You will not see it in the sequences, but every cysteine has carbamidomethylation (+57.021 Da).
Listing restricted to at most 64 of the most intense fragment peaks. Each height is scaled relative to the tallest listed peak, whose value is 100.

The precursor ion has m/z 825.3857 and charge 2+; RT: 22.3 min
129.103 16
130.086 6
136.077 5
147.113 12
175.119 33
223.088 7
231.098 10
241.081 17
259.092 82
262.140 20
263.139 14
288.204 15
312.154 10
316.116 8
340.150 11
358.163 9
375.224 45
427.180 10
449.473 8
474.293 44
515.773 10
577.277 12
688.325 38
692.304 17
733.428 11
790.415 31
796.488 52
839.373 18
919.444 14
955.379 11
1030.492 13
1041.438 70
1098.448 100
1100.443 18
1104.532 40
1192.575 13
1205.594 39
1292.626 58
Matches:
1. EEVSTGQECGVVLDK (0.99)
Formula: C67H112N18O28S
Calculated mass: 1648.7614 Da
Share of listed intensity explained: 50%
Species: Homo sapiens
Measured neutral mass: 1648.757 Da
Fragment matches: 147.113 y1 | 262.140 y2 | 375.224 y3 | 474.293 y4 | 790.415 y7 | 919.444 y8 | 1104.532 y10 | 1205.594 y11 | 1292.626 y12 | 259.092 b2 | 358.163 b3 | 129.103 y1-H2O | 130.086 y1-NH3 | 1030.492 y9-NH3 | 241.081 b2-H2O | 340.150 b3-H2O | 427.180 b4-H2O | 231.098 a2

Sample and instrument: Sample source (organism): Homo sapiens. The sample: run type: fraction series; strain: Hep3B; material: cells; health: hepatocellular carcinoma; method: Q Exactive, data-dependent LC-MS/MS; fraction: fraction 15. Note that fragmentation was by HCD.